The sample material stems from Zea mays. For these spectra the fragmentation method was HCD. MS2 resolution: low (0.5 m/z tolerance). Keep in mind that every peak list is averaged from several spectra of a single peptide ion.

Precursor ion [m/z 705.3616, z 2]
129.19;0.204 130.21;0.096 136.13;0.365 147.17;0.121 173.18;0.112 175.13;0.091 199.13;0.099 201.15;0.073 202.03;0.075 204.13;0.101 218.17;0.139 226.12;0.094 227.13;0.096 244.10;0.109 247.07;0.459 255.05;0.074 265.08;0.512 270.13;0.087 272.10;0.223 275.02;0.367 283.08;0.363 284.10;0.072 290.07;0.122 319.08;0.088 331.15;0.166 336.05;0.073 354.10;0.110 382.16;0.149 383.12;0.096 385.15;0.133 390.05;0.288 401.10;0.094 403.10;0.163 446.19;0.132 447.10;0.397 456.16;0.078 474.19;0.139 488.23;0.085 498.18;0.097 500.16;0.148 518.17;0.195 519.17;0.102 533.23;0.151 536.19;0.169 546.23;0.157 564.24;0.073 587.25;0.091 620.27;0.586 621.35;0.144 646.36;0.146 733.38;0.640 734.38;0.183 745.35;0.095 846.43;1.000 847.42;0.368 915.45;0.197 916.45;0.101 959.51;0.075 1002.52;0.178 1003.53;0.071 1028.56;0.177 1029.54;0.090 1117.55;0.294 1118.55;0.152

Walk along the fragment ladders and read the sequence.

From precursor m/z 705.3616 and charge 2+, the neutral mass comes to 1408.709 Da.

y ladder, read from the C-terminal end, beginning with water plus a proton (19.018):
y1 147.17: +128.15 = K/Q
y2 218.17: +71.00 = A
y3 331.15: +112.98 = L/I
y4 446.19: +115.04 = D
y5 533.23: +87.04 = S
y6 620.27: +87.04 = S
y7 733.38: +113.11 = L/I
y8 846.43: +113.05 = L/I
y 1002.52: +156.09 = a gap, perhaps R, or G + V
y 1117.55: +115.03 = D
Subtracting the last y ion from MH+: 292.17 = a gap, perhaps E + Y

Putting the steps together: {292.17}D{156.09}LLSSDLA(K/Q). This is not a full sequence. Each L may be isoleucine.

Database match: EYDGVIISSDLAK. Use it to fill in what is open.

- EY: calculated 292.106, observed 292.17
- GV: calculated 156.090, observed 156.09
The peptide's calculated mass is 1408.709 Da.

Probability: 0.99
Fragment ions:
136.13 → Imm-Y
147.17 → y1+
201.15 → y2-NH3+
218.17 → y2+
265.08 → a2+
275.02 → b2-H2O+
331.15 → y3+
390.05 → b3-H2O+
446.19 → y4+
447.10 → b4-H2O+
533.23 → y5+
536.19 → a5+
546.23 → b5-H2O+
564.24 → b5+
620.27 → y6+
621.35 → y6+ iso1
733.38 → y7+
734.38 → y7+ iso1
846.43 → y8+
847.42 → y8+ iso1
1002.52 → y10+
1003.53 → y10+ iso1
1117.55 → y11+
1118.55 → y11+ iso1